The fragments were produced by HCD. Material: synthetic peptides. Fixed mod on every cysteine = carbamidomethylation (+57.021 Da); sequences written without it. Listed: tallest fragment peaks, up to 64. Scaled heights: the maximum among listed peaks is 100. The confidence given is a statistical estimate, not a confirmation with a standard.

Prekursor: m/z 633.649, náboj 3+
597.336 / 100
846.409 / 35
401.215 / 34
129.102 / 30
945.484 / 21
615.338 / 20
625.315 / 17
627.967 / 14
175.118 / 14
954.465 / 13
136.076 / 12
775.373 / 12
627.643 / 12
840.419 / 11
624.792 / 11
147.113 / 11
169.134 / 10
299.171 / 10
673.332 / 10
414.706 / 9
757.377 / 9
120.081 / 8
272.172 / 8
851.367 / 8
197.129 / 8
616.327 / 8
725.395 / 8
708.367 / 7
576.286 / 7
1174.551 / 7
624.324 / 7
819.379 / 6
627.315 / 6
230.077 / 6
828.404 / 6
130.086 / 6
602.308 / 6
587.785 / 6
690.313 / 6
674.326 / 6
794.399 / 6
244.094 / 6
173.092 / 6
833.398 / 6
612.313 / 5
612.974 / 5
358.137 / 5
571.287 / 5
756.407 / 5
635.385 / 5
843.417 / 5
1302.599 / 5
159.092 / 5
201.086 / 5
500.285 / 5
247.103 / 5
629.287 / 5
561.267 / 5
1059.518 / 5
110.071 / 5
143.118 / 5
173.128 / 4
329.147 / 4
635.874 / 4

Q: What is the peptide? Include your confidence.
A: KGSNTWTAVNDQPVPER, 0.99

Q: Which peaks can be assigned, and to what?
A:
597.34 → y5+
846.41 → b8+
401.22 → y3+
945.48 → b9+
627.97 → precursor-NH3+++
175.12 → y1+
954.47 → y8+
775.37 → b7+
627.64 → precursor-H2O+++
840.42 → y7+
169.13 → int(PV-CO)
299.17 → y5++
414.71 → b8-H2O++
197.13 → int(PV)
725.40 → y6+
708.37 → y6-NH3+
1174.55 → b11+
230.08 → int(ND)
828.40 → b8-H2O+
587.79 → b11++
674.33 → b6+
244.09 → int(DQ)
173.09 → int(TA)
358.14 → int(NDQ)
1302.60 → b12+
159.09 → imm W
500.29 → y4+
1059.52 → b10+
329.15 → int(VND)

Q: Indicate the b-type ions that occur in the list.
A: b6, b7, b8, b9, b10, b11 and b12.